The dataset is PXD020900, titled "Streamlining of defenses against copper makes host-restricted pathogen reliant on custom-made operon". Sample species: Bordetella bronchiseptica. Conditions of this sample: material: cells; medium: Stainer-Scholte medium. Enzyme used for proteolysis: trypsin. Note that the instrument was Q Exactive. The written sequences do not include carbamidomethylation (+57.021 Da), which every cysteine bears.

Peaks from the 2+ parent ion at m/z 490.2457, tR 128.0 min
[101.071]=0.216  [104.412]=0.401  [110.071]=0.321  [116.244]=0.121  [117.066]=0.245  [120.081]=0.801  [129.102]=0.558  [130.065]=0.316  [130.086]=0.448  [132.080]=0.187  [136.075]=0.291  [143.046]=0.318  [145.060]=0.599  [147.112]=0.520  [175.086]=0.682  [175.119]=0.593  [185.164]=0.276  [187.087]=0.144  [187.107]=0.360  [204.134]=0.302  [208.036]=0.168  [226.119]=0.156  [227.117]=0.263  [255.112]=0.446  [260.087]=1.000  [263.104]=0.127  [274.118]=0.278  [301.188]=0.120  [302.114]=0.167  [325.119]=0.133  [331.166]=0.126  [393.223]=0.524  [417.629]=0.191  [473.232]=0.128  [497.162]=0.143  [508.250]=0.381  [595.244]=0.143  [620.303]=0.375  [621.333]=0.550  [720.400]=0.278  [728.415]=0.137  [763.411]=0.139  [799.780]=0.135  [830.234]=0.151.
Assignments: {"260.087": "b3", "120.081": "Imm-F", "145.060": "b2", "175.119": "y1", "621.333": "y5", "393.223": "y3", "508.250": "y4", "720.400": "y6", "117.066": "a2"}
Rank 1: SGDVLDFAR - 0.99
Modifications: none
Error: -0.2 ppm
Intensity explained: 36%
Backbone bonds with an ion: 6 of 8
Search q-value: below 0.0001
Source protein: PF14302 domain protein (L490_0585, A0ABR4RMP9)
Residues: 160-168
Order not fixed by the main ion series: S1-G2, F7-A8